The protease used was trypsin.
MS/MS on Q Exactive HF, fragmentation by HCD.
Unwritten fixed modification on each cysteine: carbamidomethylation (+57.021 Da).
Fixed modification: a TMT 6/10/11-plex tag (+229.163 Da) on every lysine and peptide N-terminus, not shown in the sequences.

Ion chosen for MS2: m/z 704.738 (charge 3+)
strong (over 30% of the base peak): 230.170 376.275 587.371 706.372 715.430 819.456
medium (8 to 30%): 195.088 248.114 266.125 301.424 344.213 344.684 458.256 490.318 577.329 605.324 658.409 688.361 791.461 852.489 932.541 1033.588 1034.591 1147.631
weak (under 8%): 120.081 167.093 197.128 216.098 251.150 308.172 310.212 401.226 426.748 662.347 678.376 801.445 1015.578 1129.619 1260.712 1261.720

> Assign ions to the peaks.
mz,ion
376.275,y1 +K
490.318,y2 +N
587.371,y3 +P
658.409,y4 +A
715.430,y5 +G
852.489,y6 +H
426.748,y6^2
344.213,b1 +N
458.256,b2 +N
605.324,b3 +F
706.372,b4 +T
819.456,b5 +L
932.541,b6 +L
1033.588,b7 +T
1147.631,b8 +N
1260.712,b9 +L
688.361,b4-H2O
801.445,b5-H2O
1015.578,b7-H2O
1129.619,b8-H2O
577.329,a3
678.376,a4
791.461,a5
167.093,int(HG-CO)
195.088,int(HG)
216.098,int(TN)
251.150,int(LH)
266.125,int(HGA)
308.172,int(LHG)
120.081,Imm-F
230.170,tag ion
1034.591,b7 13C
1261.720,b9 13C

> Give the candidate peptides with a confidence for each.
{"NNFTLLTNLHGAPNK": "99%"}

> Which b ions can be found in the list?
b1, b2, b3, b4, b5, b6, b7, b8 and b9.

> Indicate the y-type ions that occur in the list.
y1, y2, y3, y4, y5 and y6.

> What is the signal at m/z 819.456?
The annotation at m/z 819.456 is b5, which stands for the first 5 residues (NNFTL), charge 1+.